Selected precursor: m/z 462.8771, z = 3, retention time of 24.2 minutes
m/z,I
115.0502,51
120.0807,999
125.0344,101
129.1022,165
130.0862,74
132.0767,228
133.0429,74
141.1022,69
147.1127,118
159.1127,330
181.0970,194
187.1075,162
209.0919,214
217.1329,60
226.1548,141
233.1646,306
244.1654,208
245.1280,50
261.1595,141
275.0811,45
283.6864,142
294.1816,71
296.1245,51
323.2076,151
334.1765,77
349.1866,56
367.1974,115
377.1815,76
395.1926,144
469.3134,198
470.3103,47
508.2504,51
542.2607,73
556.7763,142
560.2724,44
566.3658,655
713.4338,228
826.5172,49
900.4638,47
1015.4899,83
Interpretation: NC[Carbamidomethyl]PDK[Carboxymethyl]FC[Carbamidomethyl]LFK (0.70)
Measured neutral mass: 1385.609 Da
Explained peaks: 120.0807 = Imm-F; 129.1022 = y1-H2O; 130.0862 = y1-NH3; 133.0429 = Imm-C(cam); 147.1127 = y1; 275.0811 = b2; 294.1816 = y2; 508.2504 = y7(2+); 556.7763 = y8(2+); 900.4638 = y6; 1015.4899 = y7

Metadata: Proteolysis: trypsin. The instrument was Orbitrap Exploris 480.